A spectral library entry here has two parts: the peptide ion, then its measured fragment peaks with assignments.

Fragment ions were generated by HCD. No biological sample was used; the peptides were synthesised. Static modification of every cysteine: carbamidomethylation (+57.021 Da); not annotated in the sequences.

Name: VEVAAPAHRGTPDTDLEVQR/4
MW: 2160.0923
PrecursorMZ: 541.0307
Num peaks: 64
115.087 7
141.102 6 AP-CO internal
143.118 14 VA-CO internal
169.097 6 AP internal
171.113 38 VA internal
175.119 33 y1
183.113 15
201.123 100 a2
211.108 7 b2-H2O
215.139 5
228.134 5 VQ internal
229.118 97 b2
242.150 12 VAA internal
243.131 5
269.123 5
282.145 15 EVA-H2O internal
286.151 19 y2-NH3
300.156 18 EVA internal
303.177 25 y2
328.187 18 b3
353.181 7
371.190 15 EVAA internal
385.218 5 y3-NH3
399.225 11 b4
402.246 77 y3
416.706 13
429.162 12 PDTD internal
452.225 5
513.278 12 y4-H2O
514.272 5
515.739 9
524.744 32
531.289 98 y4
537.276 6
558.615 6
560.262 13
564.621 10 y15(3+)
595.781 8
620.327 9 PAHRGT internal
644.373 50 y5
645.321 7
645.814 13
709.835 4
759.390 28
759.872 12
762.386 10 y13(2+)
789.393 5 y14-NH3(2+)
797.902 11 y14(2+)
832.407 20
837.422 12 y15-H2O(2+)
846.428 36 y15(2+)
860.447 13 y7
873.440 5 y16-NH3(2+)
880.393 6
881.946 11 y16(2+)
917.464 15 y17(2+)
951.432 4
974.477 4
975.478 5 y8
1030.470 5
1048.481 41
1072.528 5 y9
1119.518 9
1190.557 7
Match confidence: 0.99

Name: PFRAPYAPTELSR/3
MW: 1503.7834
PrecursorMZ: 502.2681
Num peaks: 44
175.118 1 y1
189.087 1
199.107 1 PT internal
262.150 2 y2
271.166 1
285.163 2 b5(2+)
342.687 5 y6-H2O(2+)
351.693 100 y6(2+)
366.695 12 b6(2+)
375.236 4 y3
378.206 1 y7-H2O(2+)
387.210 9 y7(2+)
388.216 18
402.213 59 b7(2+)
440.228 1
450.741 8 b8(2+)
465.947 1
467.215 3
472.269 2 b4
474.255 1
482.241 2
492.257 1 b9-H2O(2+)
495.925 1
496.265 54 precursor-H2O(3+)
497.255 1
504.277 10 y4
556.776 2 b10-H2O(2+)
565.787 3 b10(2+)
573.375 1
603.294 3
605.326 13 y5
615.308 2
622.331 1 b11(2+)
630.838 3 y11(2+)
659.835 8
684.369 4 y6-H2O
702.378 53 y6
703.834 2
706.363 2
732.382 13 b6
773.417 4 y7
774.409 1
775.429 2 a7
803.420 53 b7
Match confidence: 0.99

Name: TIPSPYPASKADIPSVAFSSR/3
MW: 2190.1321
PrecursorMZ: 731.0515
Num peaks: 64
157.097 10 PS-CO internal
167.081 2 PS-H2O internal
185.092 23 PS internal
187.144 73 a2
215.139 23 b2
233.129 10 PY-CO internal
261.123 12 PY internal
264.135 2 PSP-H2O internal
282.145 2 PSP internal
349.182 2 y3
384.223 2 PASK internal
417.213 6 y8-NH3(2+)
425.725 36 y8(2+)
428.252 4 KADI internal
445.208 13 PSPY internal
458.250 2
472.248 3
482.270 2 y9(2+)
496.251 6 y4
507.748 7
511.609 2
511.941 2
550.295 3
550.790 3
564.291 5
567.289 11 y5
592.313 2
592.638 2
598.313 33
613.302 3 PSPYPA internal
627.324 5 y18(3+)
644.339 2 PYPASK internal
646.833 2
649.332 2 y6-NH3
653.670 8
656.333 2
659.674 89 y19(3+)
666.358 4 y6
682.865 2 y13(2+)
683.372 12
697.370 2 y20(3+)
700.329 3
718.381 2 y14(2+)
753.389 7 y7
757.901 2 y15-H2O(2+)
766.907 57 y15(2+)
828.425 2
830.404 2
848.444 5 b17(2+)
850.442 44 y8
896.965 60 y17(2+)
940.483 12 y18(2+)
943.493 4
945.480 6
963.527 5 y9
980.008 5 y19-H2O(2+)
989.009 100 y19(2+)
1014.481 4
1078.560 3 y10
1127.576 10
1149.592 4 y11
1341.726 2
1532.822 2
1533.802 2
Match confidence: 0.99

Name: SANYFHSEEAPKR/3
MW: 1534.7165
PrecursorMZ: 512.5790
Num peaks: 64
131.082 25 a2
159.076 23 b2
175.119 4 y1
186.087 2 AN internal
214.118 4
236.155 3 y4(2+)
250.119 2
273.119 5 b3
291.671 2 y5-H2O(2+)
300.677 3 y5(2+)
377.214 3
380.183 2
400.266 5 y3
407.207 2
408.187 3 a4
408.714 2 y7(2+)
412.261 7
415.219 5
415.720 6
429.719 2
436.183 2 b4
440.879 6
441.212 6
454.214 2
459.890 16 y11(3+)
471.305 3 y4
477.243 14 y8(2+)
483.569 9 y12(3+)
487.225 5
491.257 9
494.898 3
500.576 3
500.901 4
506.251 4
506.577 8 precursor-H2O(3+)
506.905 23 precursor-NH3(3+)
541.774 2 y9-H2O(2+)
550.778 27 y9(2+)
555.771 2
600.347 2 y5
619.315 5
628.816 3
632.309 28 y10(2+)
637.301 2
638.821 2
659.310 3
660.312 3
660.814 18
661.315 19
676.337 15
680.326 3 y11-H2O(2+)
680.819 11 y11-NH3(2+)
689.331 100 y11(2+)
694.815 2
716.337 2 y12-NH3(2+)
724.849 10 y12(2+)
730.333 11
749.394 2
758.357 8
759.361 10
816.428 3 y7
857.429 2
858.429 3
915.448 2
Match confidence: 0.99

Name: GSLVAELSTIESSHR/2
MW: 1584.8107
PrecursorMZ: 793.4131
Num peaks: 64
110.071 10 Imm-H
129.102 10
143.118 5 VA-CO internal
147.113 4
158.092 5 y1-NH3
171.113 15 VA internal
173.092 4 AE-CO internal
173.128 4 SL-CO internal
175.119 41 y1
183.114 5 SL-H2O internal
185.165 10 LV-CO internal
201.087 12 AE internal
201.123 8 SL internal
212.139 5
213.160 5 LV internal
215.138 4 TI internal
216.098 5
225.099 5 SH internal
240.134 100 b3-H2O
243.134 4 EL internal
252.146 8
254.150 10
258.144 22 b3
266.150 6
284.161 6
295.151 11 y2-NH3
300.156 15 VAE internal
301.187 5
311.172 6
312.182 8
314.170 6 AEL internal
326.209 5
329.181 5
329.220 7 a4
353.220 4
357.210 8 b4
369.176 5
382.183 6 y3-NH3
399.210 8 y3
401.217 7
410.243 4 b5-H2O
440.208 5
454.305 13
468.242 4
469.215 7 y4-NH3
486.242 37 y4
598.249 4
615.284 21 y5
728.368 16 y6
784.469 10
829.417 23 y7
898.419 6
899.419 6 y8-NH3
916.448 62 y8
1011.522 4 y9-H2O
1012.520 5 y9-H2O isotope
1029.533 40 y9
1140.563 6 y10-H2O
1156.530 4
1158.573 29 y10
1211.595 5 y11-H2O
1212.598 7 y11-H2O isotope
1229.613 50 y11
1328.686 7 y12
Match confidence: 0.99